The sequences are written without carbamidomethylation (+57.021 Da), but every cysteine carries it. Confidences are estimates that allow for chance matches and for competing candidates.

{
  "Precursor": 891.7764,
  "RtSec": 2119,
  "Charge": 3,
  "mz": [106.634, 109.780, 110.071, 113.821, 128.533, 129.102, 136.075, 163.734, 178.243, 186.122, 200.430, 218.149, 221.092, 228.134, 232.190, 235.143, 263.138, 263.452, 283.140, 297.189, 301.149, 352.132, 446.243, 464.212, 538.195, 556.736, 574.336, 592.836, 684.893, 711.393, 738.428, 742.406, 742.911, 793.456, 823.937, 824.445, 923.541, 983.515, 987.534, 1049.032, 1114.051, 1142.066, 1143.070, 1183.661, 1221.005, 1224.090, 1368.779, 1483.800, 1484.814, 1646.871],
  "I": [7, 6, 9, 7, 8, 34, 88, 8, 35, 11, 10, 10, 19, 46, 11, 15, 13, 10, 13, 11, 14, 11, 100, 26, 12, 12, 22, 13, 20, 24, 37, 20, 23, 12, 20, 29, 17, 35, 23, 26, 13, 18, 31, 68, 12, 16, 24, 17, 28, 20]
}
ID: GGIYGEMGYVYN(deam)GKPVYLHKPMAK, 50%; else GGLYGEMGYVYN(deam)GKPVYLHKPMAK, 50%
Mass alone cannot separate the I and L versions.
Measured neutral mass: 2672.307 Da
Ions assigned under the best match: y4 at 446.243, imm(Y) at 136.075, y10 at 1183.661, b3 at 228.134, PVYLHK internal at 738.428, y17^2 at 983.515, y1-H2O at 129.102, y14^2+i at 824.445, y13+i at 1484.814, y18^2 at 1049.032, YN(deam)GK internal at 464.212, y12 at 1368.779, y6 at 711.393, y13^2+i at 742.911, y8 at 987.534, y5 at 574.336, y14 at 1646.871, y13^2 at 742.406, y12^2 at 684.893, y14^2 at 823.937, YG internal at 221.092, y20^2 at 1142.066, y13 at 1483.800, YV-CO internal at 235.143, N(deam)GK internal at 301.149, YV internal at 263.138, MGY internal at 352.132, GK internal at 186.122, y2 at 218.149, imm(H) at 110.071

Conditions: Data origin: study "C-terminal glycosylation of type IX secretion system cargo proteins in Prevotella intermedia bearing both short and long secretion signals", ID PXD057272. Sample: Prevotella intermedia ATCC 25611 = DSM 20706. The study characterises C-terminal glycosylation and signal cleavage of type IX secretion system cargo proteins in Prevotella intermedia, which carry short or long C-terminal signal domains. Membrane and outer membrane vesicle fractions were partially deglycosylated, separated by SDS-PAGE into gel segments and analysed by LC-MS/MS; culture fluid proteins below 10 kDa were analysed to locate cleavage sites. The sample: strain: ATCC 25611; medium: brain-heart infusion and tryptic soy broth with hemin, vitamin K and cysteine; time: 24 h growth. Enzyme: trypsin. Recorded with HCD fragmentation (instrument: Orbitrap Fusion Lumos).